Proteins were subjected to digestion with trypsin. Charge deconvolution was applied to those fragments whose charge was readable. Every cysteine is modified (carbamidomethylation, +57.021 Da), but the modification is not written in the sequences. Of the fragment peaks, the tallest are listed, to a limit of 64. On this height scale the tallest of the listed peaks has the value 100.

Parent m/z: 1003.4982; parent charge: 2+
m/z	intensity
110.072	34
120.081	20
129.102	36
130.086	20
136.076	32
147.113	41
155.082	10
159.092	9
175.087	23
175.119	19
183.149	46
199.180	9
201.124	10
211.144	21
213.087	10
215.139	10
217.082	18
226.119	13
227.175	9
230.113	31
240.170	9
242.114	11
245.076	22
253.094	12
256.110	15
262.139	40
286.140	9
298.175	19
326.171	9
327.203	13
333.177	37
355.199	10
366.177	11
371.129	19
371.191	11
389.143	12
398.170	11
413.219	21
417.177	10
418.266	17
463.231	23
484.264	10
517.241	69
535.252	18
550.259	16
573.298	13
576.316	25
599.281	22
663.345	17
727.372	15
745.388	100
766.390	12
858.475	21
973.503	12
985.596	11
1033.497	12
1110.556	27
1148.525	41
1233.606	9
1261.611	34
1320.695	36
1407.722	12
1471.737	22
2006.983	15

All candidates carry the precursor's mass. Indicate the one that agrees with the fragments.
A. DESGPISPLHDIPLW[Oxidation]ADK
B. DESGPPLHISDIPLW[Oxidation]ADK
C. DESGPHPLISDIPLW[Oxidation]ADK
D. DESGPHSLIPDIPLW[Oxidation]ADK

Option A: DESGPISPLHDIPLW[Oxidation]ADK. Count the b and y ions that match: 15 for A, 13 for B, 13 for C and 13 for D.

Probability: 90%
Assigned peaks: y6 745.39, y4-H2O 517.24, int. PI-CO 183.15, b11 1148.53, y1 147.11, y2 262.14, y3 333.18, y1-H2O 129.10, y11 1320.70, b12 1261.61, immonium H 110.07, y9 1110.56, int. PLHDI 576.32, int. PLHD 463.23, b14 1471.74, b2 245.08, int. PLW[Oxidation]AD 599.28, int. PI 211.14, int. PLW[Oxidation] 413.22, y7 858.48, y1-NH3 130.09, int. PIS 298.18, a2 217.08, y4 535.25, y6-H2O 727.37, int. W[Oxidation]AD 389.14, b10 1033.50, y12 1407.72, int. HD 253.09, y8 973.50, int. SGP 242.11, int. LHD 366.18, int. IS 201.12, int. SGPI 355.20, int. GP 155.08, a12 1233.61, int. DIP 326.17, immonium W 159.09